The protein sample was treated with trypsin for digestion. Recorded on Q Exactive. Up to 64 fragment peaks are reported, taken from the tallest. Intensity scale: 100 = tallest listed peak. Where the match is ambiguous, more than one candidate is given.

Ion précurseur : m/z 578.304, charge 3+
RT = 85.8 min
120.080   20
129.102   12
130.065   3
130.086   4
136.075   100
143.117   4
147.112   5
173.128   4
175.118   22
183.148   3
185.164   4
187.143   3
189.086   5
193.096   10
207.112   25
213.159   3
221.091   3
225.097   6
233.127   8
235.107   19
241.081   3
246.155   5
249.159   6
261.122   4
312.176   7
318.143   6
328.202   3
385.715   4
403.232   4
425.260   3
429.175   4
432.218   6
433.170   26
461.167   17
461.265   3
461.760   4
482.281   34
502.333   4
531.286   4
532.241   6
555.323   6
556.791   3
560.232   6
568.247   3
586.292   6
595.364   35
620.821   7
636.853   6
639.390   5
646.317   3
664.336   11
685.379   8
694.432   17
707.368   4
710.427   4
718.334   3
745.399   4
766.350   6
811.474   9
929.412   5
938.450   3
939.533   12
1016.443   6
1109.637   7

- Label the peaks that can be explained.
  y1 175.118 | y4 502.333 | y5 639.390 | y6 710.427 | y7 811.474 | y8 939.533 | y10 1109.637 | y10(2+) 555.323 | y11(2+) 636.853 | y12(2+) 685.379 | b2 235.107 | y8-18(2+) 461.265 | y8-17(2+) 461.760 | a2 207.112 | internal-PYG 318.143 | imm Y 136.075

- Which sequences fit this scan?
  YAEPYGIQTAHTLIR
ID confidence: 0.99

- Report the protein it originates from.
  Alpha-aminoadipic semialdehyde synthase, mitochondrial (AASS, A0A671V437), residues 777 to 791.

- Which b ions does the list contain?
  b2.

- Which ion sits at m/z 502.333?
  The ion at m/z 502.333 is y4, corresponding to the last 4 residues (TLIR), charge 1+.

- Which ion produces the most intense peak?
  m/z 136.075 is identified as imm Y, representing the immonium ion of tyrosine.